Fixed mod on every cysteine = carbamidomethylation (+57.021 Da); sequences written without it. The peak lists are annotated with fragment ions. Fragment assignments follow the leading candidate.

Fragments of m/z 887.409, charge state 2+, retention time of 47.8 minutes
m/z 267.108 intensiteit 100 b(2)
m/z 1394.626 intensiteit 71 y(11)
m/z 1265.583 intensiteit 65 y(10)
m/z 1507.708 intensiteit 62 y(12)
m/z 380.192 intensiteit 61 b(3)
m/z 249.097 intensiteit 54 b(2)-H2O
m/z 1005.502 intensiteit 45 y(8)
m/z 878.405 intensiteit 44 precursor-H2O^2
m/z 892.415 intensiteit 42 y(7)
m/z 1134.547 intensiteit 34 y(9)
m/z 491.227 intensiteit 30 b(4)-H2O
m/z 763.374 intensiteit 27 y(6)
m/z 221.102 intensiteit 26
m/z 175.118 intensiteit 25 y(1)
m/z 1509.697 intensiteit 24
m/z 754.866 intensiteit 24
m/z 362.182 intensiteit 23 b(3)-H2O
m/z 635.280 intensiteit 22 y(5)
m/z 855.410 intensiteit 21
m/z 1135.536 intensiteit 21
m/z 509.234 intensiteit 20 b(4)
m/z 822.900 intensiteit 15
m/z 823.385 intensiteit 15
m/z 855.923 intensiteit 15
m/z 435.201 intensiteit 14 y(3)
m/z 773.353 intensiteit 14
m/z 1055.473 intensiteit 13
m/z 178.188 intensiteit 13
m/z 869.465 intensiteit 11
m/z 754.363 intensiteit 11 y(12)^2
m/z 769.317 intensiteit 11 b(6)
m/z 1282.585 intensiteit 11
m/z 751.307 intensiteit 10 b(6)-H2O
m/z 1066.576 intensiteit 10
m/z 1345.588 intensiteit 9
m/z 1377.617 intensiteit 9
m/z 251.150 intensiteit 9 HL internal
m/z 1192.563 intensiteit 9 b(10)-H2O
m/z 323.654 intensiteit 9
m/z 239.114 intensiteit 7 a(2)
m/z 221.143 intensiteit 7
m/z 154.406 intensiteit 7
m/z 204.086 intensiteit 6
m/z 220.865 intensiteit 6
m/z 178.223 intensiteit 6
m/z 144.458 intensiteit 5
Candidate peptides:
1) EHLEMELEKAEMER (prob. 0.99)
Mods: none
Chemical formula: C73H120N20O27S2
Monoisotopic mass: 1772.8073 Da
Share of listed intensity explained: 73%
Backbone bonds with an ion: 10 of 13
Protein's organism: Homo sapiens
Order not shown by the fragments: E1-H2, A10-E11, M12-E13

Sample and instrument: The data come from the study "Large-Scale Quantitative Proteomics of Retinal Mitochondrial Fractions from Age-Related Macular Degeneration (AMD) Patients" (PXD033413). This one is from Homo sapiens. RPE pellets freeze/thawed, differential centrifugation to organelle-enriched fraction; surfactant cocktail extraction, precipitation, on-pellet tryptic digestion; nano-LC (65 cm C18, 180 min) Orbitrap Fusion Lumos DDA, HCD, 240k MS1 (IonStar label-free). enzyme=trypsin. Instrument: Orbitrap Fusion Lumos.